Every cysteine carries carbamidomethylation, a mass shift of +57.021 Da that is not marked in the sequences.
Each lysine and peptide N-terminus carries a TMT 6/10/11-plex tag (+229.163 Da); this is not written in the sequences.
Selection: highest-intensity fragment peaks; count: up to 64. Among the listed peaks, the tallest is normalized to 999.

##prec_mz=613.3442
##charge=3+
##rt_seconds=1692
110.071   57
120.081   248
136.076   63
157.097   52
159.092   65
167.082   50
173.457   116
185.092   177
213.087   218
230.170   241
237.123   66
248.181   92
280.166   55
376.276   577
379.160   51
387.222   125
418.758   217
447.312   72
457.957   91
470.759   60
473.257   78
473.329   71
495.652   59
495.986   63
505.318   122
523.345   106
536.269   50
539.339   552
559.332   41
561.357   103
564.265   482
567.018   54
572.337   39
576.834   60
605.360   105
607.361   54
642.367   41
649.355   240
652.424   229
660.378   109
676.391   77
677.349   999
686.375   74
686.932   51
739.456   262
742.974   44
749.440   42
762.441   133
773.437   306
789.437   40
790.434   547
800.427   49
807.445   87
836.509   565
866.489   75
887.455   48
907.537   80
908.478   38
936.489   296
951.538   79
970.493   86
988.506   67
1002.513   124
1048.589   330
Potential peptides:
- SSCLIPDPSLYK: very high, 99%
Chemical formula: C77[13C]8H138N16[15N]2O24S; Matched intensity: 63%; Cleavages seen: 9 of 11; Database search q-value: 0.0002; From protein: Uncharacterized protein SPEM3 (SPEM3, A0A1B0GUW6); Residues: 1010-1021; Precursor neutral mass: 1837.011 Da; Residues whose order the peaks leave open: S1-C3
Ions assigned: 376.28: y1; 539.34: y2; 652.42: y3; 739.46: y4; 836.51: y5; 418.76: y5 2+; 951.54: y6; 1048.59: y7; 564.27: b3; 677.35: b4; 790.43: b5; 1002.51: b7; 572.34: y8-H2O 2+; 536.27: a3; 649.36: a4; 762.44: a5; 157.10: internal-PS-CO; 167.08: internal-PS-H2O; 185.09: internal-PS; 213.09: internal-PD; 136.08: imm(Y); 230.17: intact tag

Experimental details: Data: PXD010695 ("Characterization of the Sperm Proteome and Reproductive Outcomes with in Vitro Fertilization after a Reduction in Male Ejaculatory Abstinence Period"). Taxonomy: Homo sapiens. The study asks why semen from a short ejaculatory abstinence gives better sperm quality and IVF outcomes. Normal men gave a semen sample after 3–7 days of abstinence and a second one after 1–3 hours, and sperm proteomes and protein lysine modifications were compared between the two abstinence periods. Sample conditions: material: sperm from semen; clinical group: normal. Digestion of the proteins employed trypsin. How were the spectra acquired? On Orbitrap Fusion, using HCD.